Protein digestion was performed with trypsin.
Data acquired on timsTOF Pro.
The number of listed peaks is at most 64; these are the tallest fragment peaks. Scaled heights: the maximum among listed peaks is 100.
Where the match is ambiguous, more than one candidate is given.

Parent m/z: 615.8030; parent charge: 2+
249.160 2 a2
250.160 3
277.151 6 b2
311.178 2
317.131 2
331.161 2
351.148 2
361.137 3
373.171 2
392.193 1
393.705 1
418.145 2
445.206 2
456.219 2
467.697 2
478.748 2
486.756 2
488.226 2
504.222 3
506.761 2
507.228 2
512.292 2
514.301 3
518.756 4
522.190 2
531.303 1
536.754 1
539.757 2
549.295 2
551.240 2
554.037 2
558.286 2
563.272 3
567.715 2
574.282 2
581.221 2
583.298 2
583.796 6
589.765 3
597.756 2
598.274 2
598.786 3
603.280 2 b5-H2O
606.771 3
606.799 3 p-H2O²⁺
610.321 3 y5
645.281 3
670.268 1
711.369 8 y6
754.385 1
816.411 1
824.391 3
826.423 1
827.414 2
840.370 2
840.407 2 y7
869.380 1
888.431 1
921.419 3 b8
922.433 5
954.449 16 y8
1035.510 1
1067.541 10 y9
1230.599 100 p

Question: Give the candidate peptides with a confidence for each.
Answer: YINETKGDYK (firm)

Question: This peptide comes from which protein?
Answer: Inactive metallocarboxypeptidase ECM14 (ECM14, P38836), residues 293 to 302.

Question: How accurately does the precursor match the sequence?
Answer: m/z calculated: 615.8037. Resulting error: -1.1 ppm.